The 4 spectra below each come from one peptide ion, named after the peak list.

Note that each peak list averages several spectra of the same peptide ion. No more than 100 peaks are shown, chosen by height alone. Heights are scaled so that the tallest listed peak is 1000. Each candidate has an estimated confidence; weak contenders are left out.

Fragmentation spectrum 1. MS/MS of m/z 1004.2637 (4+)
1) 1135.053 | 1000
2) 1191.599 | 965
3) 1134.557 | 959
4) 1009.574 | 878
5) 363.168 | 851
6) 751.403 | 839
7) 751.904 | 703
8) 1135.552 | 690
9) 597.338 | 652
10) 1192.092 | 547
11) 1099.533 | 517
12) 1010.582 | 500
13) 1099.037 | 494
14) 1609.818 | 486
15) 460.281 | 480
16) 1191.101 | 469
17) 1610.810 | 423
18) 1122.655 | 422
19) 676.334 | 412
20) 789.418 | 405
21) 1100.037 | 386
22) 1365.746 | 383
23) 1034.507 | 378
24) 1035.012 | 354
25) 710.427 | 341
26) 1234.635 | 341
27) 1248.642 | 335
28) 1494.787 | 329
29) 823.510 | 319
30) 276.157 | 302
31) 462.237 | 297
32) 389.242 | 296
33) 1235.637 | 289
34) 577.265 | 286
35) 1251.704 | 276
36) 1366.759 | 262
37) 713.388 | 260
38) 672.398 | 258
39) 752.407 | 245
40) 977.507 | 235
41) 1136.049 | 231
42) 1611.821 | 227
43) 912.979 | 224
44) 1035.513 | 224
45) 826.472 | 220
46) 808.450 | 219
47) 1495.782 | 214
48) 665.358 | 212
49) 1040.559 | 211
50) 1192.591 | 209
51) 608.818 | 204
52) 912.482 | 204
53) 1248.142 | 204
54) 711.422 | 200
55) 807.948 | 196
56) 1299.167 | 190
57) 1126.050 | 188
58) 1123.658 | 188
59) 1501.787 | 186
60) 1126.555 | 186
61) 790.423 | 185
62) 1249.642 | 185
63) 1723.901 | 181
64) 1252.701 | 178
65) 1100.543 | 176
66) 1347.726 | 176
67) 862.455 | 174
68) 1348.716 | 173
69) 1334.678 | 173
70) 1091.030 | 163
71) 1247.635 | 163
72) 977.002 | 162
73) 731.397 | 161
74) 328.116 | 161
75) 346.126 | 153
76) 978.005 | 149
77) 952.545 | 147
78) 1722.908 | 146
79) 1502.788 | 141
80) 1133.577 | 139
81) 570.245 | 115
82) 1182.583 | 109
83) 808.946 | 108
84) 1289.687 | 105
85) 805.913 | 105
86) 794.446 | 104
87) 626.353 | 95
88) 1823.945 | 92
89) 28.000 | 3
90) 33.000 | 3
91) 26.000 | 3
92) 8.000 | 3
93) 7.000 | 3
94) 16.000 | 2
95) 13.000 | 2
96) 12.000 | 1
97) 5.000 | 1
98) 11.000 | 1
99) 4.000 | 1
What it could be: {"YAQVDVIKSETIATLLAEDETLDEN(deam)ELGEILHAIEK": 0.99}
Assigned peaks:
y21 2+	1191.599
y9	1009.574
b3	363.168
b14-H2O 2+	751.403
b14-H2O 2+ iso1	751.904
y5	597.338
y21 2+ iso1	1192.092
y9 iso1	1010.582
y4	460.281
y10	1122.655
b6	676.334
b7	789.418
y6	710.427
b11	1234.635
y7	823.510
y2	276.157
b4	462.237
y3	389.242
b11 iso1	1235.637
b5	577.265
y11	1251.704
b14-H2O 2+ iso2	752.407
b15-H2O 2+ iso1	808.450
b12-H2O 2+	665.358
y21 2+ iso2	1192.591
b11-H2O 2+	608.818
y6 iso1	711.422
b15-H2O 2+	807.948
y20-H2O 2+	1126.050
y10 iso1	1123.658
b14-H2O	1501.787
y20-H2O 2+ iso1	1126.555
b7 iso1	790.423
y15	1723.901
y11 iso1	1252.701
b12	1347.726
y15 2+	862.455
b12 iso1	1348.716
int(DET-H2O)	328.116
int(DET)	346.126
y8	952.545
b14-H2O iso1	1502.788
b10	1133.577
y21-H2O 2+	1182.583
b15-H2O 2+ iso2	808.946
y14 2+	805.913
y11 2+	626.353

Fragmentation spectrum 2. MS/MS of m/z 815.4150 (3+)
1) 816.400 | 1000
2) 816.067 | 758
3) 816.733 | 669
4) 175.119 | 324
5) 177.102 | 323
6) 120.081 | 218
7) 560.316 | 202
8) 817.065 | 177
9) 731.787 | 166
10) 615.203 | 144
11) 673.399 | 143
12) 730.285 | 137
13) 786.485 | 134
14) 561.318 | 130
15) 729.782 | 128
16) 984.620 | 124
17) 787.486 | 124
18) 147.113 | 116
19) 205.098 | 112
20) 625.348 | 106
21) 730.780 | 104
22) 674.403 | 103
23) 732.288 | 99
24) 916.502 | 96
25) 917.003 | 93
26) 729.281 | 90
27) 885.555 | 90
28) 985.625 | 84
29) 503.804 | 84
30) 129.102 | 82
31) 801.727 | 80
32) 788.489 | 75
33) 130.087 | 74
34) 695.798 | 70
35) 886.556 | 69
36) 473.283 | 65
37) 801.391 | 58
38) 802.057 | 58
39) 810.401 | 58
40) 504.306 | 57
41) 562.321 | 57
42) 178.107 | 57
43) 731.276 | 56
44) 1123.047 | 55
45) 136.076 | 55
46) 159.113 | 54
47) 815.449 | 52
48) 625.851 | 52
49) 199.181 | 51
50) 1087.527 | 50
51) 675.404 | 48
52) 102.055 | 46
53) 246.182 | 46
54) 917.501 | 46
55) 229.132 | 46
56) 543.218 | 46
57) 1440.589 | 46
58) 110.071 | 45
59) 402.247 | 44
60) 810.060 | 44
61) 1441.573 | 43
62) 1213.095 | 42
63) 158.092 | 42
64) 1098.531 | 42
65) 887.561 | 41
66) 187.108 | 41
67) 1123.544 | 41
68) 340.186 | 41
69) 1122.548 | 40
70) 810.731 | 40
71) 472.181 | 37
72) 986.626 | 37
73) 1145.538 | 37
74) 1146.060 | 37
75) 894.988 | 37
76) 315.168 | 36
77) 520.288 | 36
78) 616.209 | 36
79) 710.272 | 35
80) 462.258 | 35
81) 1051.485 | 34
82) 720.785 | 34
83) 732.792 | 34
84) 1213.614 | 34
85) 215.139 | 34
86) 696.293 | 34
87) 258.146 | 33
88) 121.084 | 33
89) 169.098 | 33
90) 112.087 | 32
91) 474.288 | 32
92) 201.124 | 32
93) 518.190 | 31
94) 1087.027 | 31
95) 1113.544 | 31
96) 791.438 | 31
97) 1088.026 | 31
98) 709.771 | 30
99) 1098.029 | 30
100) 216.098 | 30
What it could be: {"GFSGEDAT(ac)PALEGADVVLISAGVAR": 0.90}
Assigned peaks:
y1	175.119
a2	177.102
F immonium	120.081
y6	560.316
y7	673.399
y8	786.485
y6 iso1	561.318
y10	984.620
y8 iso1	787.486
b2	205.098
y7 iso1	674.403
y9	885.555
y10 iso1	985.625
y8 iso2	788.489
y9 iso1	886.556
y5	473.283
y6 iso2	562.321
a2 iso1	178.107
y7 iso2	675.404
E immonium	102.055
y2-NH3	229.132
y4	402.247
y1-NH3	158.092
y9 iso2	887.561
y10 iso2	986.626
int(SAGV)	315.168
F immonium iso1	121.084
R-NH3 immonium	112.087
y5 iso1	474.288
int(SAG)	216.098

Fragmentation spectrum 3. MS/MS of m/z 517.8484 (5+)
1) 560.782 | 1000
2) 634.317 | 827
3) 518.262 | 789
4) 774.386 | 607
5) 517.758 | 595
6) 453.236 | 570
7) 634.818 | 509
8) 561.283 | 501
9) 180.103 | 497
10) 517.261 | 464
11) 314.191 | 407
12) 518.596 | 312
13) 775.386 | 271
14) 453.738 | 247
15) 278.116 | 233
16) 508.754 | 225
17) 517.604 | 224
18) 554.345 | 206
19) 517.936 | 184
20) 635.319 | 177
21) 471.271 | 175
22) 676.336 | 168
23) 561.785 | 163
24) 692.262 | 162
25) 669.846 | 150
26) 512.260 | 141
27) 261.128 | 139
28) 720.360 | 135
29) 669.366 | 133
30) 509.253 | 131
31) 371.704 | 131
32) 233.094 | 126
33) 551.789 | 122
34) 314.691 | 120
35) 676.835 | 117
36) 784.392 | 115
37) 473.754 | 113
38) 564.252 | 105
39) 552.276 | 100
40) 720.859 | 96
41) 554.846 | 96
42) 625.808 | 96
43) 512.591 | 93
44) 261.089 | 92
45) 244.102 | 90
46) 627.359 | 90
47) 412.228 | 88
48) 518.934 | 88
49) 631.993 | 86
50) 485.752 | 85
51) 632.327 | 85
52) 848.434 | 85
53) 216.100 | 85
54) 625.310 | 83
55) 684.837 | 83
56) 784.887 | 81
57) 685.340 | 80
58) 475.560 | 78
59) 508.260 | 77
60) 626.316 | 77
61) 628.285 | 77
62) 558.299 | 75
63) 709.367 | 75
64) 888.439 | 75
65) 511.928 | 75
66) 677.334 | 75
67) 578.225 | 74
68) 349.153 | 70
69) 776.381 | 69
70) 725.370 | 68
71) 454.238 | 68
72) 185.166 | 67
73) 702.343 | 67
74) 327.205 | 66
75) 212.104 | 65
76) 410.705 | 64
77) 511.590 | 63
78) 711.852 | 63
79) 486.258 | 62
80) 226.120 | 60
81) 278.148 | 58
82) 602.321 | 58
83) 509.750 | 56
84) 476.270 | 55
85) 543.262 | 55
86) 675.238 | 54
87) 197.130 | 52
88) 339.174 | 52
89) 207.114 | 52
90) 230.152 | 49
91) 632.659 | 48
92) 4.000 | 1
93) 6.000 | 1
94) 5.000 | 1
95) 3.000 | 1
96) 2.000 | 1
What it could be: {"YNANDNPTKQTAFSQYDRPQAR": 0.99}
Assigned peaks:
y9 2+	560.782
y10 2+	634.317
y7 2+	453.236
y10 2+ iso1	634.818
y9 2+ iso1	561.283
y5 2+	314.191
y7 2+ iso1	453.738
b2	278.116
y8-NH3 2+	508.754
y10 2+ iso2	635.319
y4	471.271
y9 2+ iso2	561.785
b6	692.262
y12 2+	720.360
y8-NH3 2+ iso1	509.253
y6 2+	371.704
y5 2+ iso1	314.691
y13 2+	784.392
y12 2+ iso1	720.859
y10-NH3 2+	625.808
b2-NH3	261.089
int(PTKQTA)	627.359
y16 3+	631.993
y16 3+ iso1	632.327
y14 2+	848.434
int(SQ)	216.100
y10-H2O 2+	625.310
y13 2+ iso1	784.887
y8-H2O 2+	508.260
y10-NH3 2+ iso1	626.316
y7-NH3	888.439
b5	578.225
b3	349.153
y6-NH3	725.370
y7 2+ iso2	454.238
int(PTK)	327.205
int(NP)	212.104
y12-NH3 2+	711.852
int(PQ)	226.120
y8-NH3 2+ iso2	509.750
b6-NH3	675.238
int(TK)	230.152
y16 3+ iso2	632.659

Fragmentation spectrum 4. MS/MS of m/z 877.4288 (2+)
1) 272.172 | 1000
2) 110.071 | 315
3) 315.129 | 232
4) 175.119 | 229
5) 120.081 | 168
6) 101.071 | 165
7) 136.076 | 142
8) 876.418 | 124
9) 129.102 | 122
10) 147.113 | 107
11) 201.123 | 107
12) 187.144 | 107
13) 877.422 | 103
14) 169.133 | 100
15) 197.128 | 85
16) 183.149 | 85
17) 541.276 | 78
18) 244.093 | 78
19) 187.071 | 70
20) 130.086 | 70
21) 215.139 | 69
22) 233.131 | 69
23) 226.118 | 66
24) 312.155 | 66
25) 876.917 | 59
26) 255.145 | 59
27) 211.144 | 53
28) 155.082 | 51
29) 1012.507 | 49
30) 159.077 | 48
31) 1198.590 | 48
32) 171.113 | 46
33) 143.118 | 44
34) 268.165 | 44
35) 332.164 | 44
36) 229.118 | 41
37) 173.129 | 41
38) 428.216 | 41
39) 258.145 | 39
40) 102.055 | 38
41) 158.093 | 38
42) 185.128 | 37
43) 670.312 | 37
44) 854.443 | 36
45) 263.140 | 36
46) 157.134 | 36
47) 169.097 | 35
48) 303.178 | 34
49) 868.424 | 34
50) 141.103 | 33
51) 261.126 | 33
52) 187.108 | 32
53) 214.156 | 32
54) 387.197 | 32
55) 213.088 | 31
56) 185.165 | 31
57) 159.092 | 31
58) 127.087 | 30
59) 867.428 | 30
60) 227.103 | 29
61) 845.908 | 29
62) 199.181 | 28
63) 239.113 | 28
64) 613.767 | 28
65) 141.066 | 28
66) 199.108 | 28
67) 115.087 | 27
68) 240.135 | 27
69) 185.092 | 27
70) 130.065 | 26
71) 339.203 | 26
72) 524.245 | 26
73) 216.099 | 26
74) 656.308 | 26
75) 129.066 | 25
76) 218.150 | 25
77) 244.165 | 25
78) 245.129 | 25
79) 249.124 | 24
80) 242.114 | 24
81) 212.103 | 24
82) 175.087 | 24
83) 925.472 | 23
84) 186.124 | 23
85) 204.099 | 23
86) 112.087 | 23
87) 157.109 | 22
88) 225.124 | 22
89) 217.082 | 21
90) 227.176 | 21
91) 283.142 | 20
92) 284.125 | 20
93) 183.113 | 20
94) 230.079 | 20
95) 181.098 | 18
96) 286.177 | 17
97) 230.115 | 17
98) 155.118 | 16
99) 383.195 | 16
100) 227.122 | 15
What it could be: {"ADQIQWSAGI(me)EPGDPR": 0.99}
Assigned peaks:
y2	272.172
b3	315.129
y1	175.119
Q immonium	101.071
parent 2+	877.422
y5	541.276
b2	187.071
y2-NH3	255.145
y10	1012.507
a2	159.077
y11	1198.590
b4	428.216
E immonium	102.055
y1-NH3	158.093
y6	670.312
y8	854.443
parent-H2O 2+	868.424
y3	387.197
W immonium	159.092
y5-NH3	524.245
int(SAG)	216.099
y9	925.472
R-NH3 immonium	112.087
y1-H2O	157.109
int(EPG)	284.125

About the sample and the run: This sample is of Escherichia coli origin. The peptide ions were fragmented by HCD.